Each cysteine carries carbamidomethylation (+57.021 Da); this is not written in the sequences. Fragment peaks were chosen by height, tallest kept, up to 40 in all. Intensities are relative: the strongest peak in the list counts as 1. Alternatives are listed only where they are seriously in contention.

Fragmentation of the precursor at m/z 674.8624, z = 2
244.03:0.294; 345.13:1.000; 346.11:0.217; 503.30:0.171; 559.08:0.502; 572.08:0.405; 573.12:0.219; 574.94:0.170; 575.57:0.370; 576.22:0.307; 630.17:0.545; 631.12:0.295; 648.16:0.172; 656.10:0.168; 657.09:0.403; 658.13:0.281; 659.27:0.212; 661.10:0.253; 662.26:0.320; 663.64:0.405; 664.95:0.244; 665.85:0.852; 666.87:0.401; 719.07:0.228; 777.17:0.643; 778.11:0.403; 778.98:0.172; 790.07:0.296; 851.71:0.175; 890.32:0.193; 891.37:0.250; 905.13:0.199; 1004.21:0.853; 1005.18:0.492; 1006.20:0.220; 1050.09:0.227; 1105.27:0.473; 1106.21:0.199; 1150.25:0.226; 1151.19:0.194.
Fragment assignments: y3 at 345.13, b9 at 1004.21, precursor-H2O^2 at 665.85, y7 at 777.17, y6 at 630.17, y5 at 559.08, b9 iso1 at 1005.18, b10 at 1105.27, b5 at 572.08, y7 iso1 at 778.11, y10^2 at 575.57, b7 at 790.07, y6 iso1 at 631.12, y2 at 244.03, b6 at 719.07, y10 at 1150.25, b8 at 905.13, b10 iso1 at 1106.21, y10 iso1 at 1151.19, y8 at 890.32
Leading candidate: VVMELFADVTPK
Confidence: good, 90%
Other possibilities: VVMELFADTVPK [speculative, 10%]
Another sequence also explains some of the peaks.
Formula: C62H101N13O18S
Calculated monoisotopic mass: 1347.7108 Da
Mass error: -0.4 ppm
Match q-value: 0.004

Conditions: enzyme=trypsin. Fragmentation technique: CID. Expect fragment mass errors of up to 0.5 m/z.